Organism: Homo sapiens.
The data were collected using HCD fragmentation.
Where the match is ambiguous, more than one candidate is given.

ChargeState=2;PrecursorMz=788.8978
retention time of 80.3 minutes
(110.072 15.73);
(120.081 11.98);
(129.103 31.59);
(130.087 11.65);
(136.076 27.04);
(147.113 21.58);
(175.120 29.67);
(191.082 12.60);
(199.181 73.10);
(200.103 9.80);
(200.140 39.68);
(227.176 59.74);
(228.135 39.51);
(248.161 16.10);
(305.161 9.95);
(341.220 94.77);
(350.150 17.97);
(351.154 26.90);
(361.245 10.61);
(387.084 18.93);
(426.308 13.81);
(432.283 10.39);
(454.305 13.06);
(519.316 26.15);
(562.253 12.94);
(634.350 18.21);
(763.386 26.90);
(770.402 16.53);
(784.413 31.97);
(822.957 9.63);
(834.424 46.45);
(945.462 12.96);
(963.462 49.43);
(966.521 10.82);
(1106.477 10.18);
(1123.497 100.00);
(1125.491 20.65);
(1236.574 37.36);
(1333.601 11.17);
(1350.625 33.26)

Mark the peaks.
147.113 y1 | 248.161 y2 | 361.245 y3 | 432.283 y4 | 519.316 y5 | 763.386 y7 | 834.424 y8 | 963.462 y9 | 1123.497 y10 | 562.253 y10^2 | 1236.574 y11 | 1350.625 y12 | 227.176 b2 | 341.220 b3 | 454.305 b4 | 129.103 y1-H2O | 130.087 y1-NH3 | 945.462 y9-H2O | 1106.477 y10-NH3 | 1333.601 y12-NH3 | 199.181 a2 | 426.308 a4 | 200.140 int(LN-CO) | 228.135 int(LN)

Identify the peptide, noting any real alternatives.
LLNLC[Carbamidomethyl]EAEDSALTK
Probability correct: 99%

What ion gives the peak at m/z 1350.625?
The signal at m/z 1350.625 corresponds to y12, namely the last 12 residues (NLCEAEDSALTK), charge 1+.

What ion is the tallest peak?
At m/z 1123.497: y10, corresponding to the last 10 residues (CEAEDSALTK), charge 1+.